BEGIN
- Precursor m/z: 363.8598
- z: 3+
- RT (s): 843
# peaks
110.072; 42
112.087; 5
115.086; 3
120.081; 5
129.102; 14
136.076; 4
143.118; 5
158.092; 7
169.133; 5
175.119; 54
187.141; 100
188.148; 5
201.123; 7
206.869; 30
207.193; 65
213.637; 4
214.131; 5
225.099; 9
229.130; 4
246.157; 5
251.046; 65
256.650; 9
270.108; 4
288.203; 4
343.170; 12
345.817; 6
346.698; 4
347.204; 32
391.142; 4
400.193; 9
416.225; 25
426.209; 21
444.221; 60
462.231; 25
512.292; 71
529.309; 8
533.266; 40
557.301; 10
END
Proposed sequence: RGETIADTAR - 0.99
Mods: none; Formula: C43H76N16O17; Precursor error: +0.1 ppm; Matched intensity: 40%; Bond coverage: 8 of 9; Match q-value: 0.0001; Organism: Pyrococcus furiosus; Observed mass: 1088.558 Da
Annotated peaks:
  112.087 imm(R-NH3)
  158.092 y1-NH3+
  175.119 y1+
  214.131 b2+
  229.130 y2-NH3+
  246.157 y2+
  343.170 b3+
  347.204 y3+
  416.225 a4+
  426.209 b4-H2O+
  444.221 b4+
  462.231 y4+
  529.309 a5+
  533.266 y5+
  557.301 b5+

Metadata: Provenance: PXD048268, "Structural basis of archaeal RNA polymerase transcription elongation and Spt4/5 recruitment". Species of origin: Pyrococcus furiosus. The sample: material: His-tag affinity eluate from cell lysate; genotype: His-tagged rpoD (RNA polymerase subunit D); treatment: pulldown bait: His-tagged RNA polymerase; time: 12 hours growth; medium: half-strength SME with yeast extract, peptone, pyruvate; setting: 95 °C, anaerobic. The protease here was trypsin. The instrument was Q Exactive HF.